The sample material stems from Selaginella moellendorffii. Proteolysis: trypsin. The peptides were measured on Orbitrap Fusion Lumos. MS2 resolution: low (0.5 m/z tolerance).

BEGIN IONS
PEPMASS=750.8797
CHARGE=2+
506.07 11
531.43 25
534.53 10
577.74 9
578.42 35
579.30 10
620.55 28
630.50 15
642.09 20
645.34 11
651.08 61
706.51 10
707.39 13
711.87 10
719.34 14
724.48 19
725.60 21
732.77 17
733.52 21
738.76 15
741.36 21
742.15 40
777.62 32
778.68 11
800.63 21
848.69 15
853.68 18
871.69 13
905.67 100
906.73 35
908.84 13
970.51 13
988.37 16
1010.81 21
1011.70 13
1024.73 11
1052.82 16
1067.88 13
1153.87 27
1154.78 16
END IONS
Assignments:
905.67 y9
651.08 y12++
742.15 precursor-H2O++
906.73 y9 13C
578.42 b5-H2O
777.62 y7
1153.87 y11
531.43 y5
724.48 b7
1052.82 y10
1154.78 y11 13C
630.50 y6
848.69 y8
970.51 b9
871.69 b8
778.68 y7 13C
706.51 b7-H2O
579.30 b5-H2O 13C
577.74 y11++
Proposed peptides:
  SIM[Oxidation]TFGAFVDLGAR (0.99)
Modifications: oxidation on M3; Formula: C67H105N17O20S; Error: +0.4 ppm; Intensity explained: 60%; Cleavages seen: 8 of 13; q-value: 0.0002; Observed mass: 1499.745 Da